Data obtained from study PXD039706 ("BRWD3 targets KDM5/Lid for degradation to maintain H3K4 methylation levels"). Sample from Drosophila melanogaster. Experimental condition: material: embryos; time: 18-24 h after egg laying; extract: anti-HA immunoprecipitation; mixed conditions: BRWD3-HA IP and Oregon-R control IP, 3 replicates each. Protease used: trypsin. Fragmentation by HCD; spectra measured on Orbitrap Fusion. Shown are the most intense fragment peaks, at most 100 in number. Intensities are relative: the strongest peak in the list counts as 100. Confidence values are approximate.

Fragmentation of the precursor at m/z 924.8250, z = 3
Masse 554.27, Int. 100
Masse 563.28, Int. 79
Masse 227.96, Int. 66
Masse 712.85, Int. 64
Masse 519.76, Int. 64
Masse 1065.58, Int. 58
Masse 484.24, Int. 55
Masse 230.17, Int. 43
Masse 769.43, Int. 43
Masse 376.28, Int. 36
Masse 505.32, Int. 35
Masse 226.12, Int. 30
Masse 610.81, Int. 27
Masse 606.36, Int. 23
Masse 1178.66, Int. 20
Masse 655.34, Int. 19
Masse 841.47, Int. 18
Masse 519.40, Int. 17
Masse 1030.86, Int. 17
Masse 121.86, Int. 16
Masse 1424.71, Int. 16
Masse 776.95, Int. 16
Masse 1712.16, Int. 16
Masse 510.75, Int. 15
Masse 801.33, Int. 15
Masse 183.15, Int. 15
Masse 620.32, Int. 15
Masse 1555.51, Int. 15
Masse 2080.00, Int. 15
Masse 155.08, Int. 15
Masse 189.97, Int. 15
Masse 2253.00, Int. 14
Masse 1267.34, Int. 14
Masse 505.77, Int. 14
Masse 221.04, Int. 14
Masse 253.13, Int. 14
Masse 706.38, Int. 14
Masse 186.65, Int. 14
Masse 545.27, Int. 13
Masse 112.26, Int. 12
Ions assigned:
mz,ion
376.28,y1 +K[TMT6plex]
505.32,y2 +E
606.36,y3 +T
769.43,y4 +Y
1065.58,y8
1178.66,y9 +L
484.24,b8²⁺
519.76,b9²⁺ +A
563.28,b10²⁺ +S
655.34,b12²⁺ +IA
1424.71,b13 +D
712.85,b13²⁺
510.75,b9-H2O²⁺
554.27,b10-H2O²⁺
610.81,b11-H2O²⁺
155.08,PG internal
226.12,PGA internal
230.17,cleaved tag
Proposed peptide: [TMT6plex]-IGSHGDNGASIADAVLPGAAYTEK[TMT6plex] 90%
Formula: C115[13C]8H196N30[15N]2O40
Precursor mass error: +1.3 ppm
Backbone bonds with an ion: 11 of 23
Measured neutral mass: 2771.453 Da